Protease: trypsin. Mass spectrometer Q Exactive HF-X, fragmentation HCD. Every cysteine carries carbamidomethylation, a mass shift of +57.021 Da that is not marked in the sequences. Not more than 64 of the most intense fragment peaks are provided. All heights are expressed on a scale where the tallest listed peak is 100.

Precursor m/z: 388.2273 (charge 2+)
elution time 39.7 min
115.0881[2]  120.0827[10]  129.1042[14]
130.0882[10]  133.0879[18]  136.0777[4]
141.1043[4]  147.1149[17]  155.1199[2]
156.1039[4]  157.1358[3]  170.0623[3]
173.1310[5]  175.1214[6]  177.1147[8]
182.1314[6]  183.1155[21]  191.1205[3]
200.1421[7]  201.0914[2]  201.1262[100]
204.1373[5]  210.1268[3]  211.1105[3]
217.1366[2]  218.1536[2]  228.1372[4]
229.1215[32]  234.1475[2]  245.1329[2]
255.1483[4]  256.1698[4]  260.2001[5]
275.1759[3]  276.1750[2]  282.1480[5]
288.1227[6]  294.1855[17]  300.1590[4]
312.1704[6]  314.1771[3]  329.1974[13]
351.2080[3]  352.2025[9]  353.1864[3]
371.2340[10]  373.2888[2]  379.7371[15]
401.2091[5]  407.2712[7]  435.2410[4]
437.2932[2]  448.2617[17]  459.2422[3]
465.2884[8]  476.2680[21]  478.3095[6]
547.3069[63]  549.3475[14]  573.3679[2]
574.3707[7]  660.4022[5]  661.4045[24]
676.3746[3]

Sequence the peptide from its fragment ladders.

Precursor record: m/z 388.2273 | charge 2+ | neutral mass 774.440 Da.

y-ion ladder, read starting at the C-terminus, from H2O plus a proton (19.018):
y1 147.1149: +128.0971 = K
y2 204.1373: +57.0224 = G
y3 351.2080: +147.0707 = F
y4 448.2617: +97.0537 = P
y6 676.3746: +228.1129 = a gap consistent with D + L/I, or E + V, or M + P
MH+ exceeds the last y ion by 99.07, corresponding to V

Partial sequence: V[228.1129 Da]PFGK.

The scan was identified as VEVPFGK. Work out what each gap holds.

- EV: calculated 228.111, observed 228.1129
Whole peptide: calculated 774.428 Da, measured 774.440.

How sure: 98%
Identified fragments: {"201.1262": "a2", "229.1215": "b2", "147.1149": "y1", "448.2617": "y4", "129.1042": "y1-H2O", "120.0827": "immonium F", "130.0882": "y1-NH3", "204.1373": "y2", "211.1105": "b2-H2O", "676.3746": "y6", "351.2080": "y3"}
Probably co-isolated: DIAFGPR (2+, m/z 388.22): y1 175.1214, b3 300.1590, y3 329.1974, y4 476.2680, y5 547.3069